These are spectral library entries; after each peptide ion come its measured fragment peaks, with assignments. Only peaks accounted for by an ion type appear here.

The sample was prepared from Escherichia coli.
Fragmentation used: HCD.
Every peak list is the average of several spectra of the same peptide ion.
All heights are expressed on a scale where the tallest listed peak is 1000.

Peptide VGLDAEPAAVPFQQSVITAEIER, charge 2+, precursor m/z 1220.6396
1) {373.19, 34} [internal-PFQ]
2) {682.34, 122} [b7+]
3) {718.37, 88} [y6+]
4) {759.40, 132} [y13++]
5) {831.46, 88} [y7+]
6) {919.49, 40} [y17-H2O++]
7) {928.50, 49} [y17++]
8) {1017.56, 76} [y9+]
9) {1020.54, 72} [b11+]
10) {1145.62, 75} [y10+]
11) {1256.64, 35} [y11-NH3+]
12) {1273.67, 41} [y11+]
13) {1517.80, 1000} [y13+]
14) {1616.87, 102} [y14+]
15) {1687.90, 42} [y15+]
16) {1856.00, 180} [y17+]
17) {1985.03, 110} [y18+]
Probability: 0.99

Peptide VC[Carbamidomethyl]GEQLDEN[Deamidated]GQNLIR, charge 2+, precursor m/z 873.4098
1) {133.04, 70} [imm(C(cam))]
2) {175.12, 338} [y1+]
3) {187.07, 62} [internal-GE]
4) {218.06, 95} [internal-C[Carbamidomethyl]G]
5) {232.11, 166} [a2+]
6) {240.10, 60} [internal-EQ-H2O]
7) {242.15, 245} [internal-QL]
8) {258.11, 114} [internal-EQ]
9) {260.11, 507} [b2+]
10) {288.20, 152} [y2+]
11) {315.13, 172} [internal-GEQ]
12) {317.13, 184} [b3+]
13) {347.10, 267} [internal-C[Carbamidomethyl]GE]
14) {371.19, 86} [internal-EQL]
15) {401.29, 71} [y3+]
16) {418.17, 90} [a4+]
17) {446.17, 209} [b4+]
18) {475.16, 219} [internal-C[Carbamidomethyl]GEQ]
19) {515.33, 113} [y4+]
20) {574.23, 107} [b5+]
21) {641.83, 53} [y11-H2O++]
22) {643.39, 62} [y5+]
23) {687.31, 74} [b6+]
24) {700.41, 601} [y6+]
25) {815.44, 636} [y7+]
26) {823.88, 64} [y14++]
27) {926.47, 101} [y8-H2O+]
28) {944.48, 552} [y8+]
29) {1059.50, 1000} [y9+]
30) {1172.59, 639} [y10+]
31) {1283.62, 178} [y11-NH3+]
32) {1300.65, 321} [y11+]
33) {1429.69, 96} [y12+]
34) {1469.69, 73} [y13-NH3+]
35) {1486.71, 578} [y13+]
Probability: 0.99

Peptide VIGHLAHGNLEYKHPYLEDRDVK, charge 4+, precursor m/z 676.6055
1) {213.16, 285} [b2+]
2) {233.13, 124} [internal-PY-CO]
3) {246.18, 591} [y2+]
4) {261.13, 90} [internal-PY]
5) {292.17, 160} [internal-YK]
6) {407.24, 104} [b4+]
7) {450.25, 155} [b9++]
8) {517.32, 127} [y4+]
9) {520.33, 91} [b5+]
10) {567.80, 617} [y9++]
11) {623.57, 162} [y21++++]
12) {623.82, 223} [y21++++ iso1]
13) {627.32, 135} [y10-H2O++]
14) {632.34, 119} [y5+]
15) {636.33, 235} [y10++]
16) {651.84, 155} [y22++++]
17) {652.09, 242} [y22++++ iso1]
18) {652.34, 178} [y22++++ iso2]
19) {659.34, 100} [y16+++]
20) {705.03, 118} [y17+++]
21) {728.71, 103} [y18+++]
22) {761.39, 154} [y6+]
23) {766.40, 166} [y19+++]
24) {776.42, 277} [b14-H2O++]
25) {781.91, 136} [y12++]
26) {782.40, 144} [y12++ iso1]
27) {812.09, 109} [y20+++]
28) {820.09, 257} [b21+++]
29) {831.09, 1000} [y21+++]
30) {846.43, 116} [y13++]
31) {868.79, 213} [y22+++]
32) {874.47, 269} [y7+]
33) {902.97, 91} [y14++]
34) {988.50, 440} [y16++]
35) {1037.53, 169} [y8+]
36) {1057.03, 208} [y17++]
37) {1092.55, 281} [y18++]
38) {1134.59, 983} [y9+]
39) {1149.10, 117} [y19++]
40) {1220.63, 138} [b21-H2O++]
41) {1271.65, 157} [y10+]
Probability: 0.99

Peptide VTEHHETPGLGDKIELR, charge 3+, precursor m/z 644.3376
1) {155.08, 140} [internal-PG]
2) {173.13, 201} [a2+]
3) {175.12, 573} [y1+]
4) {183.11, 220} [b2-H2O+]
5) {201.12, 191} [b2+]
6) {228.13, 537} [internal-GLG]
7) {288.20, 776} [y2+]
8) {329.72, 203} [y5++]
9) {415.74, 281} [y7++]
10) {417.25, 313} [y3+]
11) {417.69, 188} [b7++]
12) {439.23, 214} [a4+]
13) {440.21, 134} [internal-PGLGD]
14) {467.22, 220} [b4+]
15) {472.28, 152} [y8++]
16) {494.73, 315} [b9++]
17) {530.33, 601} [y4+]
18) {534.62, 483} [y14+++]
19) {549.32, 989} [y10++]
20) {576.29, 161} [a5+]
21) {577.63, 132} [y15+++]
22) {599.84, 227} [y11++]
23) {604.29, 302} [b5+]
24) {605.30, 130} [b5+ iso1]
25) {611.32, 403} [y16+++]
26) {638.33, 375} [precursor-H2O+++]
27) {658.42, 484} [y5+]
28) {664.37, 206} [y12++]
29) {732.89, 679} [y13++]
30) {773.46, 279} [y6+]
31) {816.37, 282} [b7-H2O+]
32) {830.47, 1000} [y7+]
33) {834.37, 515} [b7+]
34) {916.47, 168} [y16++]
35) {943.56, 139} [y8+]
36) {988.45, 324} [b9+]
37) {1000.58, 327} [y9+]
38) {1097.63, 549} [y10+]
39) {1198.68, 187} [y11+]
Probability: 0.99